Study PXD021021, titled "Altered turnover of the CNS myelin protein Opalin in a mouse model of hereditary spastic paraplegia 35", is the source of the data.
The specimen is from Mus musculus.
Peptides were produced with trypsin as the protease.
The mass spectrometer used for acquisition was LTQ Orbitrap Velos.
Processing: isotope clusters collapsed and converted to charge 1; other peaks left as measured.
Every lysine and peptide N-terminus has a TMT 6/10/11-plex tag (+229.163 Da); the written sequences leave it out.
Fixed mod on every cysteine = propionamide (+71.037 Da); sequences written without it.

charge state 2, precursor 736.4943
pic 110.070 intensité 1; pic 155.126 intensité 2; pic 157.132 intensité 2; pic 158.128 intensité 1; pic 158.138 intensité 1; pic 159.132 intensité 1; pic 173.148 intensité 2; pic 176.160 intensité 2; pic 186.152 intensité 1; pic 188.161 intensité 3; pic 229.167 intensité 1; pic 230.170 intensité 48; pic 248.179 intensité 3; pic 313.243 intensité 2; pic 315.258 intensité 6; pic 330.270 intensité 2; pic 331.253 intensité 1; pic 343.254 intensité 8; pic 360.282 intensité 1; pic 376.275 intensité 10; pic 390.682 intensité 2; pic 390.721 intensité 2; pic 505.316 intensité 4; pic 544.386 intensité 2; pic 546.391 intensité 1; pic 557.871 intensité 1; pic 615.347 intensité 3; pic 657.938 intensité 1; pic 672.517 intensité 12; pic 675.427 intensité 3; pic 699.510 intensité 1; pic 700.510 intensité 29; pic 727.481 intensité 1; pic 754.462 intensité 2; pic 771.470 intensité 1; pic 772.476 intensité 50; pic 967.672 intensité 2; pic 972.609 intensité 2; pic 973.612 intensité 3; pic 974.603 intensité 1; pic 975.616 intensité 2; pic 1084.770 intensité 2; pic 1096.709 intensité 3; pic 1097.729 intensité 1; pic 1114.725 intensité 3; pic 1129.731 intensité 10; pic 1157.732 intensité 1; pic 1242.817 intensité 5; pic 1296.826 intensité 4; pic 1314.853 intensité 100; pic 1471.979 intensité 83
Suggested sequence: LKPGLEK - fairly high, 95%
Modified residues: only the fixed ones
Formula: C60[13C]12H125N12[15N]3O16
Monoisotopic mass: 1470.9742 Da
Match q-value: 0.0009
Residues the ladder does not order: G4-L5
Fragment assignments:
- whole tag, 230.170
- a1, 315.258
- b1, 343.254
- y1, 376.275
- y2, 505.316
- a2, 672.517
- y4, 675.427
- b2, 700.510
- p-18^2, 727.481
- y5-18, 754.462
- y5, 772.476
- b5, 967.672
- b6, 1096.709
- y6, 1129.731
- p, 1471.979